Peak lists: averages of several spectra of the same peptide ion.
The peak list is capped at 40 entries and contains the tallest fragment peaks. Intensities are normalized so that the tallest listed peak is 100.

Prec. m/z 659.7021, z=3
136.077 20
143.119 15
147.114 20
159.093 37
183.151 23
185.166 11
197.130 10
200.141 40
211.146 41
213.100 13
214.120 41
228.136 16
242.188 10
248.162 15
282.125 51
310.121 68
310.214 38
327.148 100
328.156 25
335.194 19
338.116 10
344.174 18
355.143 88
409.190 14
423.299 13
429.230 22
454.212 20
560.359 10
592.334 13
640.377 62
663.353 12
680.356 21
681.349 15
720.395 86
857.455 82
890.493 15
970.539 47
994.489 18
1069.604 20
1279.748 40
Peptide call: [Carbamidomethyl]-QWVNLPLVLHGASGLSTK
Chance of being right: 0.99
Monoisotopic mass: 1976.0843 Da
Protein: D-tagatose-1,6-bisphosphate aldolase subunit GatY (gatY, P0C8J6)
Taxon: Escherichia coli
Order not shown by the fragments: Q1-L5, P6-L7, G11-A12, S13-L15
Assignments: y1 = 147.114 | y2 = 248.162 | y3 = 335.194 | y6 = 592.334 | y8 = 720.395 | y9 = 857.455 | y9++ = 429.230 | y10 = 970.539 | y11 = 1069.604 | y13 = 1279.748 | y13++ = 640.377 | y3-H2O++ = 159.093 | b2-NH3 = 355.143 | b3-NH3 = 454.212 | b5-H2O = 680.356 | b7-H2O = 890.493 | a2 = 344.174 | int LP-CO = 183.151 | int NL-CO = 200.141 | int LP = 211.146 | int VN = 214.120 | int NL = 228.136 | int PLV = 310.214 | int LPLV = 423.299 | int PLVLH = 560.359 | b5-H2O 13C = 681.349

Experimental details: Origin (species): Escherichia coli. Fragmentation: HCD.